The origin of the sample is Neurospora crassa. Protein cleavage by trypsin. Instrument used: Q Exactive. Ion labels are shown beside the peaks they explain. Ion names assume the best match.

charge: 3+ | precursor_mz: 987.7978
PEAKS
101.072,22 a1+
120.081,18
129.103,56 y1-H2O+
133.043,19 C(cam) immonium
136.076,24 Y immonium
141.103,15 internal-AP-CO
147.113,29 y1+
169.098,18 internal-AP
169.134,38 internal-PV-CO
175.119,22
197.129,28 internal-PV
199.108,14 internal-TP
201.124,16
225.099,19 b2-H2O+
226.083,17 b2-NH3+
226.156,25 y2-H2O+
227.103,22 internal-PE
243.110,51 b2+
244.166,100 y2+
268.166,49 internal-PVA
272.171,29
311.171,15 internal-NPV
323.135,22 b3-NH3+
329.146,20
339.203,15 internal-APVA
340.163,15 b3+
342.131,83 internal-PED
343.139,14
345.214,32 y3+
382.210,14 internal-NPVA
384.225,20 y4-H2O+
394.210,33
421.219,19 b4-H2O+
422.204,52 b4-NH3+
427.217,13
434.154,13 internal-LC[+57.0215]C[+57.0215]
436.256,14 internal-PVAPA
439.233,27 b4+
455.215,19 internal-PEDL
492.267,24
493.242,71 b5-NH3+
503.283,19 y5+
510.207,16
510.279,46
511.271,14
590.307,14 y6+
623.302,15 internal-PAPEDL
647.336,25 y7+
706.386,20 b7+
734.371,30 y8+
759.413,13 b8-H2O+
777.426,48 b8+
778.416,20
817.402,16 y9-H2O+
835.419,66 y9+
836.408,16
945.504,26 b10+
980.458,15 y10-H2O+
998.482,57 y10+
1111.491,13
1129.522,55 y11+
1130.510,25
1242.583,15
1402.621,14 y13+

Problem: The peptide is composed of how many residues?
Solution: 28 residues.

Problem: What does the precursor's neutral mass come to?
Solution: 2960.372 Da, i.e. (m/z − 1.00728) × 3.

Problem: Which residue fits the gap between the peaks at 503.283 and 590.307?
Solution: The gap is 87.024, which matches serine (S), residue mass 87.032.

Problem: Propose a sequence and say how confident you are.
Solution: QNPVAPVAPAPEDLC[+57.0215]C[+57.0215]IMYTSGSTGTPK, very strong

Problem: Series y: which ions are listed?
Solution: y1, y2, y3, y5, y6, y7, y8, y9, y10, y11 and y13.

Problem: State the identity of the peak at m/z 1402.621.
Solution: m/z 1402.621 corresponds to y13+, i.e. the last 13 residues (CIMYTSGSTGTPK), charge 1+.